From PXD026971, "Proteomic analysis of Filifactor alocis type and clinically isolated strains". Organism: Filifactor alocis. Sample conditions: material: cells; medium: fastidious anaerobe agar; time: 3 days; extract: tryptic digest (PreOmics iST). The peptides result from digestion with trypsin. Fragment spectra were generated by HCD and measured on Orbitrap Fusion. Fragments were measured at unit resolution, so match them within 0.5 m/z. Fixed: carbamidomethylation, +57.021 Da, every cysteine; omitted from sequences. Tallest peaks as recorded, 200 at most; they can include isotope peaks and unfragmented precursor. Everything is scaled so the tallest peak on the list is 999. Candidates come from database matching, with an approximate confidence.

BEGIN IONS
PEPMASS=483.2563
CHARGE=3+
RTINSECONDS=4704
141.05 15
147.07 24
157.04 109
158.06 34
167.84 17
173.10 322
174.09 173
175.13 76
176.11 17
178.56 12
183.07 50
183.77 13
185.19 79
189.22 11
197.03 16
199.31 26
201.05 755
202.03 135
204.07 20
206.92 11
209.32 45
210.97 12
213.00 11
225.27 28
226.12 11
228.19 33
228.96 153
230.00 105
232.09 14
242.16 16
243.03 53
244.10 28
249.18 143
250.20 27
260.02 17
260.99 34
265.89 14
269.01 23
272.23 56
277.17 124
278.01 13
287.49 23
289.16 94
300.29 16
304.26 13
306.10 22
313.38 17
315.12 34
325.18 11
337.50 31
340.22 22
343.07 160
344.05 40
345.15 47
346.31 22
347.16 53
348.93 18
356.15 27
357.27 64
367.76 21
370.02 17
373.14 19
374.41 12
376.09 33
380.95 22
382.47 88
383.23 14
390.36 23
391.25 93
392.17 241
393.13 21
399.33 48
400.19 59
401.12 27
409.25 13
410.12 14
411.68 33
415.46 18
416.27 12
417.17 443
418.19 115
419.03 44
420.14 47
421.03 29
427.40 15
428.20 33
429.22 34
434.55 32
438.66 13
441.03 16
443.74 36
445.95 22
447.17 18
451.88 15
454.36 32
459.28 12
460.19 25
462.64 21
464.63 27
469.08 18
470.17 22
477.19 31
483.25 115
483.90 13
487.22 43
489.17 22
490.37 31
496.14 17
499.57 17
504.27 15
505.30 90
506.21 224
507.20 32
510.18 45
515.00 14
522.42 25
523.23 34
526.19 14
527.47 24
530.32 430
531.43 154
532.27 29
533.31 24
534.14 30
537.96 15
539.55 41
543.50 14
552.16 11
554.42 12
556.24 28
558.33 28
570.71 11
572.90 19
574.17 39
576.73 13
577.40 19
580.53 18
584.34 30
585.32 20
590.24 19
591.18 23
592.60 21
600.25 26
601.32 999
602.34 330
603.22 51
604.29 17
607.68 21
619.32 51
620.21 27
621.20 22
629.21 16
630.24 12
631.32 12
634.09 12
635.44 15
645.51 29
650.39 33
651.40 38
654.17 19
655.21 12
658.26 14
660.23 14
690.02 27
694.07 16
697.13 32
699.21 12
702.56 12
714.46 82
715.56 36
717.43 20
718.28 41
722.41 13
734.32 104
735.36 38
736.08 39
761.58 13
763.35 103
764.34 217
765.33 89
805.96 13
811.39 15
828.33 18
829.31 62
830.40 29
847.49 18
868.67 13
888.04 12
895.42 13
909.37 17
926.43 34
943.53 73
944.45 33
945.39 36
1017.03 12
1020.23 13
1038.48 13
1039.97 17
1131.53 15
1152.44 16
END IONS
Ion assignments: y1-H2O = 157.04, a2 = 201.05, b2 = 228.96, y2 = 289.16, b3 = 392.17, b3 13C = 393.13, y3 = 417.17, y3 13C = 418.19, b4-H2O = 487.22, b4 = 505.30, y4 = 530.32, y4 13C = 531.43, y5 = 601.32, y5 13C = 602.34, b5 = 619.32, b5 13C = 620.21, y6 = 714.46, y6 13C = 715.56, b6 = 734.32, b6 13C = 735.36, y8 = 943.53, y8 13C = 944.45
Likeliest peptide: DLYLNDIAIQNR (prob. 99%)
PTMs: none
Chemical formula: C63H102N18O21
Theoretical neutral mass: 1446.7467 Da
Mass error: +0.3 ppm
Cleavages seen: 9 of 11